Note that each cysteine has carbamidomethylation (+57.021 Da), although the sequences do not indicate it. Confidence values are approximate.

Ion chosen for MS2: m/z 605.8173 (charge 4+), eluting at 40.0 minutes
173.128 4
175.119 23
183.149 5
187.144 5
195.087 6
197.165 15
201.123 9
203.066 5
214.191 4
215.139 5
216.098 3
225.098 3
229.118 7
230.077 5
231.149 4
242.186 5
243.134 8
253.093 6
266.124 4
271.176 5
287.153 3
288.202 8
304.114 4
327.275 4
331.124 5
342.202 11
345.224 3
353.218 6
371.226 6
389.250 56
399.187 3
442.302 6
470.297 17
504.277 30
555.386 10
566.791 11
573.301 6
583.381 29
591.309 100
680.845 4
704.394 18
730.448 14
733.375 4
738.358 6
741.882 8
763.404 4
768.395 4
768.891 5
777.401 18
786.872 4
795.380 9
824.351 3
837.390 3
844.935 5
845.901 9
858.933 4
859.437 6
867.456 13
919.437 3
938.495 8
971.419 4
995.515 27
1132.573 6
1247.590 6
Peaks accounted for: 173.128 int. IS-CO; 175.119 y1; 187.144 int. TL-CO; 195.087 int. HG; 201.123 int. IS; 203.066 int. SD; 214.191 a2; 215.139 int. TL; 216.098 int. TN; 225.098 int. DH-CO; 229.118 int. EV; 230.077 int. ND; 242.186 b2; 243.134 int. IE; 253.093 int. DH; 266.124 int. HGA; 271.176 y2-NH3; 287.153 y5-H2O++; 288.202 y2; 304.114 int. SDT; 331.124 int. TND; 342.202 int. IEV; 353.218 b3-H2O; 371.226 b3; 389.250 y3; 442.302 a4; 470.297 b4; 504.277 y4; 555.386 a5; 566.791 y10++; 573.301 y5-H2O; 583.381 b5; 591.309 y5; 680.845 y12++; 704.394 y6; 730.448 b6; 733.375 b13-NH3++; 738.358 y13++; 741.882 b13++; 768.395 b14-H2O++; 768.891 b14-NH3++; 777.401 b14++; 786.872 y14-NH3++; 795.380 y14++; 837.390 y15-NH3++; 845.901 y15++; 858.933 b15++; 859.437 b15++ 13C; 867.456 y7; 919.437 y16++; 938.495 y8; 995.515 y9; 1132.573 y10; 1247.590 y11
Call: KIEVLFTNDLDHGAYISDTLR, probability 0.99
Mods: none
Molecular formula: C108H170N28O35
Bond coverage: 19 of 20
Source protein: DNA-directed RNA polymerase subunit beta (rpoB, B6ENR3)
Residues: 332-352
Taxon: Aliivibrio salmonicida
Precursor neutral mass: 2419.240 Da
Order not shown by the fragments: K1-I2

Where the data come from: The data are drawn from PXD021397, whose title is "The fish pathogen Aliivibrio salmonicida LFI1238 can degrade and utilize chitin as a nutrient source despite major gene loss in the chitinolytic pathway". The material is from Aliivibrio salmonicida LFI1238. The sample: strain: LFI1238; medium: minimal medium with 1% beta-chitin as sole carbon source; time: mid-exponential phase. The digestion used trypsin. Peptides were fragmented with HCD and the spectra were recorded on Q Exactive.